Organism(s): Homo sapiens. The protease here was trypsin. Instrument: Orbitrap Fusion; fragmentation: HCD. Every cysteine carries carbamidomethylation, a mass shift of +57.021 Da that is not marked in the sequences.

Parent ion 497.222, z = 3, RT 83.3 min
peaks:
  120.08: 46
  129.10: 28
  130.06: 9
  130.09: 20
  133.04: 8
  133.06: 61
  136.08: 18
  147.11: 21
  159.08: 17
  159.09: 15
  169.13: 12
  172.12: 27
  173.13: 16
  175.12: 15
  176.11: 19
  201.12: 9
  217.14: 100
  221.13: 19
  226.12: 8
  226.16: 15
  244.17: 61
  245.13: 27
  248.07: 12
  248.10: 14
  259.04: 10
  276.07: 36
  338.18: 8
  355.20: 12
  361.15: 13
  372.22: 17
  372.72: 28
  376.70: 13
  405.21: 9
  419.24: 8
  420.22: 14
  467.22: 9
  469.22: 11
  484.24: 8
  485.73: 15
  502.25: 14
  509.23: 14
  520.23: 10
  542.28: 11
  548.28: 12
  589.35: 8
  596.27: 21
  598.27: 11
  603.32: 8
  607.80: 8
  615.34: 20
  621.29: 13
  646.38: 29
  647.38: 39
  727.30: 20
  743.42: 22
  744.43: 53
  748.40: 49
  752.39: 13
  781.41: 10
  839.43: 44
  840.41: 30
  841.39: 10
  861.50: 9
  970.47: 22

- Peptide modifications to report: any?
  No modification to report.

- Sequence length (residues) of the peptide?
  A total of 12 residues.

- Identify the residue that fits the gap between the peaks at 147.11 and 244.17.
  gap=97.06; residue=proline (P); residue mass=97.05

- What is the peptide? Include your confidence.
  DCMLMSHLEEPK
Estimated confidence: 99%

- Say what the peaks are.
  y1-18 (129.10), y1-17 (130.09), immonium C(cam) (133.04), y1 (147.11), y2-18 (226.16), y2 (244.17), a2 (248.07), b2 (276.07), int. SHL (338.18), y3-18 (355.20), y6^2+ (376.70), y7^2+ (420.22), int. SHLE (467.22), int. LMSH (469.22), y4-18 (484.24), y8^2+ (485.73), y4 (502.25), int. HLEE (509.23), y9^2+ (542.28), y10^2+ (607.80), y5 (615.34), y6 (752.39), y7 (839.43), y8 (970.47)